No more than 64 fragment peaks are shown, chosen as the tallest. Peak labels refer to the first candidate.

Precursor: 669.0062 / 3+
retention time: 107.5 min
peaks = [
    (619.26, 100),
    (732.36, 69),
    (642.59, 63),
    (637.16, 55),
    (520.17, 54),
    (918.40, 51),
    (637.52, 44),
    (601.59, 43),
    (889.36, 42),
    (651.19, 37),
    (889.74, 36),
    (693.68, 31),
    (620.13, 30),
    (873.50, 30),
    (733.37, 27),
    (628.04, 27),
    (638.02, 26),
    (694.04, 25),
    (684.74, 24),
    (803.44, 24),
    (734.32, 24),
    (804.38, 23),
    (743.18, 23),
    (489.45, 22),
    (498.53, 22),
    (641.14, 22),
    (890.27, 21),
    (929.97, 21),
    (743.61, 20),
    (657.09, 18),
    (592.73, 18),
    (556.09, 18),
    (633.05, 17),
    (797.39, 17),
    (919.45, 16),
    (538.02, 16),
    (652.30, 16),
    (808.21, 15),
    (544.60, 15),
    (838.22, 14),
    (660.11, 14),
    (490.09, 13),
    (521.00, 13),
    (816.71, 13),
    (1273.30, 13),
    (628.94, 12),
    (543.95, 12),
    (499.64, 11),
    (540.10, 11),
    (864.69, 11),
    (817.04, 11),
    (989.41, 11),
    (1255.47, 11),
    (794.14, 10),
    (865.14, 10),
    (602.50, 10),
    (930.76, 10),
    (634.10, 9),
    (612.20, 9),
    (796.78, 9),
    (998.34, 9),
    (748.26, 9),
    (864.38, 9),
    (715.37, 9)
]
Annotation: 520.17: y4, 619.26: y5, 732.36: y6, 803.44: y7, 918.40: y8, 989.41: y9, 633.05: y11^2+, 544.60: b9^2+, 601.59: b10^2+, 1273.30: b11, 637.16: b11^2+, 693.68: b12^2+, 743.18: b13^2+, 816.71: b14^2+, 873.50: b15^2+, 715.37: y6-NH3, 838.22: b7-H2O, 592.73: b10-H2O^2+, 521.00: y4 iso1, 620.13: y5 iso1, 733.37: y6 iso1, 919.45: y8 iso1
Top hit: EFLHVDDC(+57.02)ADALVFLLK 0.65; EFLHVDDC(+57.02)ADAIVFLLK 0.30
Observed mass: 2003.997 Da

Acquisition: The sample analysed here came from Rhizobium cf. leguminosarum. Sample details: material: whole cell lysate; treatment: sulfoquinovose. Digest: trypsin. Spectra were recorded on LTQ Orbitrap Elite using CID fragmentation. Fragment masses are of low resolution, good to about 0.5 m/z.